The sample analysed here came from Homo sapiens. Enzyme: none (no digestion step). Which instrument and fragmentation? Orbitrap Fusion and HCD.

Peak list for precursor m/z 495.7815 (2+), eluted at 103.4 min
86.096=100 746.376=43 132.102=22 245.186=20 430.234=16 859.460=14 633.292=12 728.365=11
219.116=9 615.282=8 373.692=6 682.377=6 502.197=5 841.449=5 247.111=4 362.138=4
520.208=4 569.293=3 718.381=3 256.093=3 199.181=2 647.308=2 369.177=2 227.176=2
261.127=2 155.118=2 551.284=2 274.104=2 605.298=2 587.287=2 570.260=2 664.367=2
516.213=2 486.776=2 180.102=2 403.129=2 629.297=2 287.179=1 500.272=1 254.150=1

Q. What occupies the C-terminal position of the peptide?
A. L/I = leucine or isoleucine.

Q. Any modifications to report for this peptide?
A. Yes, list oxidation on M1.

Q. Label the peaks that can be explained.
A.
86.096	imm(L/I)
746.376	b7
132.102	y1
245.186	y2
859.460	b8
633.292	b6
728.365	b7-H2O
219.116	a2
615.282	b6-H2O
682.377	b7-CH4SO
502.197	b5-H2O
841.449	b8-H2O
247.111	b2
362.138	b3
520.208	b5
569.293	b6-CH4SO
718.381	a7
256.093	int. DGT-H2O
227.176	y2-H2O
274.104	int. DGT
605.298	a6
486.776	p-H2O 2+

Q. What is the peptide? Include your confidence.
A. M[Oxidation]VDGTLLLL
Reliability: secure

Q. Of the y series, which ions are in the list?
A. y1 and y2.

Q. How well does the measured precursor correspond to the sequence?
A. With a calculated m/z of 495.7806, the error comes to +1.7 ppm.

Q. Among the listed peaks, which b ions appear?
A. b2, b3, b5, b6, b7 and b8.

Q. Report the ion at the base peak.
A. It is imm(L/I) at m/z 86.096: the immonium ion of leucine or isoleucine.